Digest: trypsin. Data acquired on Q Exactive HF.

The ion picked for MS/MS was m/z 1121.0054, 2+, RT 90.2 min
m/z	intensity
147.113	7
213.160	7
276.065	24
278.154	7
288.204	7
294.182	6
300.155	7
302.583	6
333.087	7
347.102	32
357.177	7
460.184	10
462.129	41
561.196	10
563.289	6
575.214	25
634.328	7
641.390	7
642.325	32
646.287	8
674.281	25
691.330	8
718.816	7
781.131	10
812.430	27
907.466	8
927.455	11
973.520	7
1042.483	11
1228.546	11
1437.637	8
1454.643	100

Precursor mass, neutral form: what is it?
The expression (m/z − 1.00728) × 2 evaluates to 2239.996 Da.

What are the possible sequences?
IVDC[Carbamidomethyl]GEIPEGEDDGISNFFK
Estimated confidence: 0.99

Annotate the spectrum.
y1 at 147.11 | b2 at 213.16 | internal DC[Carbamidomethyl] at 276.07 | y2 at 294.18 | internal GEI at 300.16 | internal DC[Carbamidomethyl]G at 333.09 | internal C[Carbamidomethyl]GE at 347.10 | internal C[Carbamidomethyl]GEI at 460.18 | internal DC[Carbamidomethyl]GE at 462.13 | y5 at 642.33 | a6 at 646.29 | b6 at 674.28 | y13-H2O^2+ at 718.82 | y7 at 812.43 | y8 at 927.46 | y9 at 1042.48 | y11 at 1228.55 | y13 at 1454.64

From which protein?
peptidylprolyl isomerase (KK1_020560, A0A151UAH7), residues 167 to 186.

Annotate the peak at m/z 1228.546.
The peak at m/z 1228.546 belongs to y11, i.e. the last 11 residues (GEDDGISNFFK), charge 1+.